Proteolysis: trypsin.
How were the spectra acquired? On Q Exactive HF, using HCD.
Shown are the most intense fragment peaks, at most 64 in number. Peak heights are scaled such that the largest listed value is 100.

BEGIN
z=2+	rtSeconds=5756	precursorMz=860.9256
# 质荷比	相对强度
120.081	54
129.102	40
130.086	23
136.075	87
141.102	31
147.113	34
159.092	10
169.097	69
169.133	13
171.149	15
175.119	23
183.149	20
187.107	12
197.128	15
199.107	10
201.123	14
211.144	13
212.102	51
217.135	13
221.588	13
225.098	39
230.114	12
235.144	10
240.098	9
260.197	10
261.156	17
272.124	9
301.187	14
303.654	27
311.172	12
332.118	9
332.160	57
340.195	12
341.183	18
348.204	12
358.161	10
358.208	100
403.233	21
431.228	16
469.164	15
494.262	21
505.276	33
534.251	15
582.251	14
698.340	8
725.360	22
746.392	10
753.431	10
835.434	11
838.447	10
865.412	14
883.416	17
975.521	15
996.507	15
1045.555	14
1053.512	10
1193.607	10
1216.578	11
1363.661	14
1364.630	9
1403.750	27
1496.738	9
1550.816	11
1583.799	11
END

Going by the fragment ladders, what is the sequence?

Precursor record: m/z 860.9256 | charge 2+ | neutral mass 1719.837 Da.

y ladder, starting at 19.018 for water plus a proton, read from the C-terminus:
y1 147.113: +128.095 = K
y2 261.156: +114.043 = N
y3 358.208: +97.052 = P
y4 505.276: +147.068 = F
y6 725.360: +220.084 = maybe G + Y; order not shown
y7 838.447: +113.087 = L/I
y? 1583.799: +745.352 = an unread stretch
Remaining mass between the last y ion and MH+: 137.04 = H

b-ion ladder, read starting at the N-terminus, from a single proton (1.007):
b2 225.098: +224.091 = maybe H + S; order not shown
b4 469.164: +244.066 = maybe D + E; order not shown
b5 582.251: +113.087 = L/I
b? 883.416: +301.165 = an unread stretch
b? 996.507: +113.091 = L/I
b? 1053.512: +57.005 = G
b? 1216.578: +163.066 = Y
b? 1363.661: +147.083 = F
Difference between MH+ less water and the last b ion: 339.17 = an unread stretch

Between the cleavages of b 225.098 and y 1583.799, by the precursor mass: 87.05 = S

From these steps alone: HS[gap 244.066]L[gap 301.165]LGYFPNK. Each L may be isoleucine.

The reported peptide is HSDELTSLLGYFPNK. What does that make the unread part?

DE weighs 244.070, for the gap of 244.066.
TSL weighs 301.164, for the gap of 301.165.
Peptide mass: 1719.847 Da (calculated).

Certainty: confident, 99%
Labelled peaks: 147.113 [y1]; 261.156 [y2]; 358.208 [y3]; 505.276 [y4]; 725.360 [y6]; 838.447 [y7]; 1496.738 [y13]; 1583.799 [y14]; 225.098 [b2]; 469.164 [b4]; 582.251 [b5]; 883.416 [b8]; 996.507 [b9]; 1053.512 [b10]; 1216.578 [b11]; 1363.661 [b12]; 129.102 [y1-H2O]; 130.086 [y1-NH3]; 340.195 [y3-H2O]; 341.183 [y3-NH3]; 865.412 [b8-H2O]; 201.123 [internal SL]; 212.102 [internal PN]; 358.161 [internal DEL]; 120.081 [imm. F]; 136.075 [imm. Y]